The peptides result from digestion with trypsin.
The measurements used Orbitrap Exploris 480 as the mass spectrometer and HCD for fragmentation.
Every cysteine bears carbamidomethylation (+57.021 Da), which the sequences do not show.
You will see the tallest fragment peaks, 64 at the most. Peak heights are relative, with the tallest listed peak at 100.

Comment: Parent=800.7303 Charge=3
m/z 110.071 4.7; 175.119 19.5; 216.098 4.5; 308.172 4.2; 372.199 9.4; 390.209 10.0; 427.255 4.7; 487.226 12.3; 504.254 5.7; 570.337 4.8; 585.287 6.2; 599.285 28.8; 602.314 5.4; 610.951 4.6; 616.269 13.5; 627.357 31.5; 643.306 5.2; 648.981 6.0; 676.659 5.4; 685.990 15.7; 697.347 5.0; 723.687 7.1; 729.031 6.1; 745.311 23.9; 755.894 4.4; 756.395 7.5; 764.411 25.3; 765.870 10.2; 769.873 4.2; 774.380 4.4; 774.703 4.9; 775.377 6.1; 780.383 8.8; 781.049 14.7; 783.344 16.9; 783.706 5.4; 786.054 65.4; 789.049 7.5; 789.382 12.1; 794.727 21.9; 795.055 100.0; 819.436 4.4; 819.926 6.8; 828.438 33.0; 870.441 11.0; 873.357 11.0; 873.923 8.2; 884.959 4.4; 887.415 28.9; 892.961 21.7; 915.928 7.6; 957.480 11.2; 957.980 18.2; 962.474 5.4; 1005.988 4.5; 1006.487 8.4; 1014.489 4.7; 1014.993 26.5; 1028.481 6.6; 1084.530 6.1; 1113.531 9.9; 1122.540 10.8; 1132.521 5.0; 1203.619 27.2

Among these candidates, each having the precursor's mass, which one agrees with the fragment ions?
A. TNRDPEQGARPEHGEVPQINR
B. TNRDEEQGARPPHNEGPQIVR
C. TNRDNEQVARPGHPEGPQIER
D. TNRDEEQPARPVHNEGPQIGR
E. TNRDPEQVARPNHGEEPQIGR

Select D (TNRDEEQPARPVHNEGPQIGR). The number of matched b and y ions is 9 for A, 13 for B, 8 for C, 25 for D and 10 for E.

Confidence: confident
Assignments: y_1 (175.119), y_5 (570.337), y_6 (627.357), y_7 (756.395), y_8 (870.441), y_9++ (504.254), y_11 (1203.619), y_11++ (602.314), y_14++ (764.411), y_15++ (828.438), y_16++ (892.961), y_17++ (957.480), y_18++ (1014.993), y_19+++ (729.031), b_2 (216.098), b_3 (372.199), b_4 (487.226), b_5 (616.269), b_6 (745.311), b_10++ (599.285), b_12++ (697.347), b_13++ (765.870), b_15++ (887.415), b_16++ (915.928), b_18++ (1028.481), b_20++ (1113.531), y_14-NH3++ (755.894), y_15-H2O++ (819.436), y_15-NH3++ (819.926), y_18-H2O++ (1005.988), y_18-NH3++ (1006.487), y_19-NH3++ (1084.530), precursor-H2O+++ (794.727), precursor-NH3+++ (795.055), imm(H) (110.071), y_17++ iso1 (957.980)